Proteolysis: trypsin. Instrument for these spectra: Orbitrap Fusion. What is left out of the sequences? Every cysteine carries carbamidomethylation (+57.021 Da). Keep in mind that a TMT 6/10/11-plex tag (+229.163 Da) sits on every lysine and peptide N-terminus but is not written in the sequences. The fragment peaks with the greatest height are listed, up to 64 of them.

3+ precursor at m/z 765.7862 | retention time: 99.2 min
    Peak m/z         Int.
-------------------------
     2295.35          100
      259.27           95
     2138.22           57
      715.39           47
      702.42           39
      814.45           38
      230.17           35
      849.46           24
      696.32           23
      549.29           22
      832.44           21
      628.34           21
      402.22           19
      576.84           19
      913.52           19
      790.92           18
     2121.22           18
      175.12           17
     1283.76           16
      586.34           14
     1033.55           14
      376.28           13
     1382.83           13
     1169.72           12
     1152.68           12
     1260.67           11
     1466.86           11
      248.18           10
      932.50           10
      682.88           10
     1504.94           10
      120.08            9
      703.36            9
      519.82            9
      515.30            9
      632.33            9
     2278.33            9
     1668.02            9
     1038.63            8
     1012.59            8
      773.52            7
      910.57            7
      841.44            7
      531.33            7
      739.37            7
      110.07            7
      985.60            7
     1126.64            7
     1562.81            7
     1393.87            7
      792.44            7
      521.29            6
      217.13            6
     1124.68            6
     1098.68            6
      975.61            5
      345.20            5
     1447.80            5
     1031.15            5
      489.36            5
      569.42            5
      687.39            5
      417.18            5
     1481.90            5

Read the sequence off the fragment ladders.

Precursor (3+) at m/z 765.7862: neutral mass 2294.337 Da.

From the C-terminus, the y series, with water plus one proton (19.018) as its origin:
y1 175.12: +156.10 = R
y(n) 628.34: +453.22 = a stretch of undetermined residues
y(n) 985.60: +357.26 = K(+229.16)
y(n) 1098.68: +113.08 = L/I
y(n) 1169.72: +71.04 = A
y(n) 1283.76: +114.04 = N
y(n) 1382.83: +99.07 = V
y(n) 1481.90: +99.07 = V
The gap from the last y ion to the whole peptide (MH+) is 813.44, which corresponds to a stretch of undetermined residues

b ladder, starting at 1.007 for a proton, read from the N-terminus:
b2 402.22: +401.21 = a gap that could be D + G, after taking off the terminal +229.16
b3 515.30: +113.08 = L/I
b4 586.34: +71.04 = A
b5 715.39: +129.05 = E
b6 814.45: +99.06 = V
b7 913.52: +99.07 = V
b8 1012.59: +99.07 = V
b9 1126.64: +114.05 = N
b(n) 1668.02: +541.38 = a stretch of undetermined residues

These singly charged ions give only part of the sequence: <gap 401.21>LAEVVVNALK<gap 453.22>R. Read L as L or I.

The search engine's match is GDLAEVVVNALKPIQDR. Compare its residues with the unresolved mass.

401.21: [+229.1629]-GD, 401.211 by calculation
453.22: PIQD, 453.222 by calculation
Its calculated mass is 2294.336 Da, and the precursor gives 2294.337.

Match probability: 0.99
Annotated peaks: 175.12 y1; 230.17 tag ion; 402.22 b2; 515.30 b3; 586.34 b4; 628.34 y5; 687.39 a5; 715.39 b5; 814.45 b6; 913.52 b7; 985.60 y6; 1012.59 b8; 1098.68 y7; 1126.64 b9; 1169.72 y8; 1283.76 y9; 1382.83 y10; 1481.90 y11; 1668.02 b12; 2295.35 precursor
Probable second peptide in the scan: DGFM[+15.9949]APFGDSPTVGIGGITM[+15.9949]GGGFGVLSR (4+, m/z 766.13): 531.33 y5; 549.29 b3; 696.32 b4; 792.44 y8; 849.46 y9